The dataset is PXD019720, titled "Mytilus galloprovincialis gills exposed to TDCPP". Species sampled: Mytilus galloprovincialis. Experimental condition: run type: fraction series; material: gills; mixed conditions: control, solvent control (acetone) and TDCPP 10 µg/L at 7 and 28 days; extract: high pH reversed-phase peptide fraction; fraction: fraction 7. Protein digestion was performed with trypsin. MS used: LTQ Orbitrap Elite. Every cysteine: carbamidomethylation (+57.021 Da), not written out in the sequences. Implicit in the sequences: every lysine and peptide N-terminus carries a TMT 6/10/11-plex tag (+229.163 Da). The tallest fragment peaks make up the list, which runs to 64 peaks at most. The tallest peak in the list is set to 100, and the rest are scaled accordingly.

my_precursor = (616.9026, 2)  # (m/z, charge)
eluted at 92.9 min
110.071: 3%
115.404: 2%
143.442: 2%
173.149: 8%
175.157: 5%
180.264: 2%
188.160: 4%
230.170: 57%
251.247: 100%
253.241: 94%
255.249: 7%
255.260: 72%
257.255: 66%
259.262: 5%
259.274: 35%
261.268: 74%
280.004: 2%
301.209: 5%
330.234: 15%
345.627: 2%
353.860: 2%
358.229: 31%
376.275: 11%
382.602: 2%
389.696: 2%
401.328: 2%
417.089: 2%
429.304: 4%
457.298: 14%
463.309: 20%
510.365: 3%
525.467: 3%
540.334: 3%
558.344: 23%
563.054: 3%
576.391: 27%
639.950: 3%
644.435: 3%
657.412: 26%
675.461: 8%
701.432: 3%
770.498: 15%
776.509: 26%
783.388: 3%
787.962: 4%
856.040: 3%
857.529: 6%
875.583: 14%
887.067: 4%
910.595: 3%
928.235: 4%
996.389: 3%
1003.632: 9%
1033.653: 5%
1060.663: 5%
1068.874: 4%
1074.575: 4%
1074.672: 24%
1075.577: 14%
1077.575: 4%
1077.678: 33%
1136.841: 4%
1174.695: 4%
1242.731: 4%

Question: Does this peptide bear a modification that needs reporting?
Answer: The answer is no.

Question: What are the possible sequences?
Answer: QVTVLSK (very strong, 99%)

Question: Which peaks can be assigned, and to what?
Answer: cleaved tag at 230.170 | a1 at 330.234 | b1 at 358.229 | y1 at 376.275 | a2 at 429.304 | b2 at 457.298 | y2 at 463.309 | b3-H2O at 540.334 | b3 at 558.344 | y3 at 576.391 | b4 at 657.412 | y4 at 675.461 | b5 at 770.498 | y5 at 776.509 | b6 at 857.529 | y6 at 875.583